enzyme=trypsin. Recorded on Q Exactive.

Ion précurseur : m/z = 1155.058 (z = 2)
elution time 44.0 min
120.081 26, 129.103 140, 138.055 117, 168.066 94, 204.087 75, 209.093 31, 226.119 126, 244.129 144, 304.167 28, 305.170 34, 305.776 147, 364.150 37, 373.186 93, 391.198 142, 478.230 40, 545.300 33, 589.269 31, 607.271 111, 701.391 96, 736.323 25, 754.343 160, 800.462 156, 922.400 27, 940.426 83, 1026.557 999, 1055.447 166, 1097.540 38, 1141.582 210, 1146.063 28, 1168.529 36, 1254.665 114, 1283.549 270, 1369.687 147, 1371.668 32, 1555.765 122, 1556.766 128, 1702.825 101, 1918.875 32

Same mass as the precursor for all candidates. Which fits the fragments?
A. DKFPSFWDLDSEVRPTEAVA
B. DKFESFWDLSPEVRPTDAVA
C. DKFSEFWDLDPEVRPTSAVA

Choice C (DKFSEFWDLDPEVRPTSAVA).

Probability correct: 99%
Marked peaks: {"y6": 545.300, "y7": 701.391, "y8": 800.462, "y10": 1026.557, "y11": 1141.582, "y12": 1254.665, "y13": 1369.687, "y14": 1555.765, "y15": 1702.825, "y19++": 1097.540, "b2": 244.129, "b3": 391.198, "b4": 478.230, "b5": 607.271, "b6": 754.343, "b7": 940.426, "b8": 1055.447, "b9": 1168.529, "b10": 1283.549, "b2-H2O": 226.119, "b3-H2O": 373.186, "b5-H2O": 589.269, "b6-H2O": 736.323, "b7-H2O": 922.400, "p-H2O++": 1146.063, "int. FSE": 364.150, "imm. F": 120.081, "y14 iso1": 1556.766}